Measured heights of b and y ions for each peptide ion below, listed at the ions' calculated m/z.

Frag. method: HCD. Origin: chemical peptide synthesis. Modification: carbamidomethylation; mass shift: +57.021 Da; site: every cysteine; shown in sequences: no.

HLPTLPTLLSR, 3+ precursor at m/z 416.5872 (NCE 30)
<peaks>
175.119 ... 576 (y1+),
251.150 ... 999 (b2+),
262.151 ... 94 (y2+),
343.713 ... 293 (y6++),
375.235 ... 316 (y3+),
449.251 ... 349 (b4+),
488.319 ... 414 (y4+),
562.335 ... 298 (b5+),
589.367 ... 595 (y5+),
686.420 ... 439 (y6+)
</peaks>

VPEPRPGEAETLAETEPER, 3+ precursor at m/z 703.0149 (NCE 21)
<peaks>
175.119 ... 70 (y1+),
197.128 ... 49 (b2+),
326.171 ... 45 (b3+),
401.214 ... 257 (y3+),
472.738 ... 63 (y8++),
523.262 ... 55 (y9++),
530.257 ... 243 (y4+),
531.764 ... 130 (b10++),
582.288 ... 277 (b11++),
631.305 ... 420 (y5+),
638.830 ... 555 (b12++),
674.349 ... 607 (b13++),
738.870 ... 324 (b14++),
760.347 ... 525 (y6+),
764.860 ... 42 (y14++),
789.394 ... 140 (b15++),
831.384 ... 999 (y7+),
853.915 ... 182 (b16++),
891.437 ... 193 (y16++),
933.479 ... 107 (b9+),
944.468 ... 127 (y8+),
955.958 ... 93 (y17++),
1004.485 ... 144 (y18++),
1045.516 ... 78 (y9+),
1062.521 ... 96 (b10+),
1163.569 ... 93 (b11+),
1276.653 ... 54 (b12+)
</peaks>

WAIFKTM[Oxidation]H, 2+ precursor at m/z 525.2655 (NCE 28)
<peaks>
156.077 ... 346 (y1+),
258.124 ... 999 (b2+),
303.112 ... 80 (y2+),
340.165 ... 89 (y5++),
371.208 ... 156 (b3+),
396.707 ... 279 (y6++),
404.160 ... 207 (y3+),
432.226 ... 222 (y7++),
518.276 ... 20 (b4+),
532.255 ... 223 (y4+),
679.323 ... 596 (y5+),
747.419 ... 24 (b6+),
792.407 ... 587 (y6+),
863.444 ... 286 (y7+),
894.454 ... 42 (b7+)
</peaks>